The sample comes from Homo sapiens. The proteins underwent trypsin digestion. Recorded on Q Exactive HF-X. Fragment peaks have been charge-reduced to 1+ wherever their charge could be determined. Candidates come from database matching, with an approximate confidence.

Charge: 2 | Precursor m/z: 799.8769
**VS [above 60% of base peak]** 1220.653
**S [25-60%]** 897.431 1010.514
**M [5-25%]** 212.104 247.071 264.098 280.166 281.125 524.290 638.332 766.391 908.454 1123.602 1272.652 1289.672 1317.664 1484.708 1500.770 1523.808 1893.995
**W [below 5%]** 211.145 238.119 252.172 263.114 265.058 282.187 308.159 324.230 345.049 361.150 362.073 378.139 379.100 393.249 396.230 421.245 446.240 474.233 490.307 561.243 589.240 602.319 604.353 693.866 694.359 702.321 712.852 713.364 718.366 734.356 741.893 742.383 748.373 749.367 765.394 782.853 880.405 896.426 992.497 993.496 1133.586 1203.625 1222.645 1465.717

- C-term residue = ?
  R = arginine.

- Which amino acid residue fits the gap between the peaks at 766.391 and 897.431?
  The residue matching the gap of 131.040 is methionine (M), residue mass 131.040.

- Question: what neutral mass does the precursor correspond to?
  1597.739 Da, the result of (m/z minus 1.00728) times 2.

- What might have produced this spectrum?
  NPS(+79.97)PLLMQNQNTR(+6.02) 99%

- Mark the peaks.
  211.145 internal PL
212.104 b2+
265.058 internal PS(+79.97)
281.125 b3-H3PO4+
282.187 y2+
324.230 internal PLL
362.073 b3-NH3+
379.100 b3+
396.230 y3+
524.290 y4+
561.243 a5+
589.240 b5+
602.319 y10-NH3++
638.332 y5+
693.866 y12-H3PO4++
702.321 b6+
748.373 y6-H2O+
749.367 y6-NH3+
766.391 y6+
880.405 y7-NH3+
897.431 y7+
992.497 y8-H2O+
993.496 y8-NH3+
1010.514 y8+
1123.602 y9+
1203.625 y10-NH3+
1220.653 y10+
1289.672 y11-H3PO4+
1484.708 y12+

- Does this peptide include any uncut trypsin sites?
  Missed cleavages: none.